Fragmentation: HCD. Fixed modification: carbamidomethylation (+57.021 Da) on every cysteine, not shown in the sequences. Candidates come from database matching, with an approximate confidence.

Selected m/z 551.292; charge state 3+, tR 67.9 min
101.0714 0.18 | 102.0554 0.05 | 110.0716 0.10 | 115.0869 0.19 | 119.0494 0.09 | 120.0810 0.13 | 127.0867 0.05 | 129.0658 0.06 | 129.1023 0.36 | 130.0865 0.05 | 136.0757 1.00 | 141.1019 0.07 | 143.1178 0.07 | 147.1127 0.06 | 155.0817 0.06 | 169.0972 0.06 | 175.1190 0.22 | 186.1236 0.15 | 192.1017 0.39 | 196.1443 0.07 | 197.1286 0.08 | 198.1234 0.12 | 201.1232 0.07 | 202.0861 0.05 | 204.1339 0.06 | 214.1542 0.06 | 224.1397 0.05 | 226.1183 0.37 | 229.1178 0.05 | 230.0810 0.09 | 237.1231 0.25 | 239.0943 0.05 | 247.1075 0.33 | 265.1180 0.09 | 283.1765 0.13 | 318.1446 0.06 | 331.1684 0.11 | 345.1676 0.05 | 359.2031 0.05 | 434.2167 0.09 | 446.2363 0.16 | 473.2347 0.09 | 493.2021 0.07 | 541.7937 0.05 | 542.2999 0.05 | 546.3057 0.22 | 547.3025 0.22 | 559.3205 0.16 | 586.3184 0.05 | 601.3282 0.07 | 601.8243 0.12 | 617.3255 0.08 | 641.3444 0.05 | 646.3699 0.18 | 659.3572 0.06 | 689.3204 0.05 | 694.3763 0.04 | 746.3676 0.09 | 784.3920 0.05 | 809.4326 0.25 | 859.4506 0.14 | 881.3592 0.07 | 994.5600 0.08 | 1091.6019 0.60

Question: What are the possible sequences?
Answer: YTAPQPGKYVICVR
Certainty: very strong

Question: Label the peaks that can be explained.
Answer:
Q immonium 101.0714
int. PG-CO 127.0867
Y immonium 136.0757
int. AP-CO 141.1019
int. PG 155.0817
int. AP 169.0972
y1+ 175.1190
int. GK 186.1236
int. PQ-CO 198.1234
int. PQ 226.1183
a2+ 237.1231
b2-H2O+ 247.1075
b2+ 265.1180
int. PGK 283.1765
b3-H2O+ 318.1446
y3+ 434.2167
int. PGKY 446.2363
y9++ 546.3057
y4+ 547.3025
y10-NH3++ 601.8243
y5+ 646.3699
y12++ 694.3763
y6+ 809.4326
y9+ 1091.6019